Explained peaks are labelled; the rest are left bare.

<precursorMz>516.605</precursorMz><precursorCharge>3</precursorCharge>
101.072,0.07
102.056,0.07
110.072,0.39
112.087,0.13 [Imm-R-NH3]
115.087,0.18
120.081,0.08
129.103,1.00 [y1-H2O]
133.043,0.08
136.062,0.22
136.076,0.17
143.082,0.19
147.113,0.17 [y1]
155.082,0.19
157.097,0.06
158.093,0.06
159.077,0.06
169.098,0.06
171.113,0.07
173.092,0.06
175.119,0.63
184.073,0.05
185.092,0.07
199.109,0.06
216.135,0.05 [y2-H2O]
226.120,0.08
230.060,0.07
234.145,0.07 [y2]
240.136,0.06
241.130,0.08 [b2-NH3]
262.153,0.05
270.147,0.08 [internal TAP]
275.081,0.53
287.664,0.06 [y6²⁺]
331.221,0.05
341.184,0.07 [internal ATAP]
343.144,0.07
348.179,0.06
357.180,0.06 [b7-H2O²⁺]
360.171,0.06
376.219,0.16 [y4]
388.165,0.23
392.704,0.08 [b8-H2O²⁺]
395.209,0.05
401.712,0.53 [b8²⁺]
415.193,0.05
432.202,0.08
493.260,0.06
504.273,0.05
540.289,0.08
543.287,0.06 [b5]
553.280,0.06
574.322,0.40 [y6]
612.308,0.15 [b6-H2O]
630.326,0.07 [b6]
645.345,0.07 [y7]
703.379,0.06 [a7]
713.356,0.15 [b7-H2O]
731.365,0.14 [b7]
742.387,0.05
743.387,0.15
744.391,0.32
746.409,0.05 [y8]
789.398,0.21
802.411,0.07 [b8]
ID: TRPTSSTATAPTAASK - 99%
Modified residues: none | Explained intensity: 42% | Cleavages seen: 9 of 15 | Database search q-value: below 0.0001 | Precursor neutral mass: 1546.793 Da | Order taken from the database: T1-S5, P11-T12

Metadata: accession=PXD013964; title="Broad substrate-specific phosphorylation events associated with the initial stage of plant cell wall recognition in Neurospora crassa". The sample originates from Neurospora crassa. Experimental condition: strain: FGSC 2489; genotype: wild type; medium: Vogel's salts, pre-grown on 2% sucrose; treatment: cellobiose; dose: 0.5%; time: 2 minute. The enzyme used for digestion was trypsin. Instrument for these spectra: Q Exactive.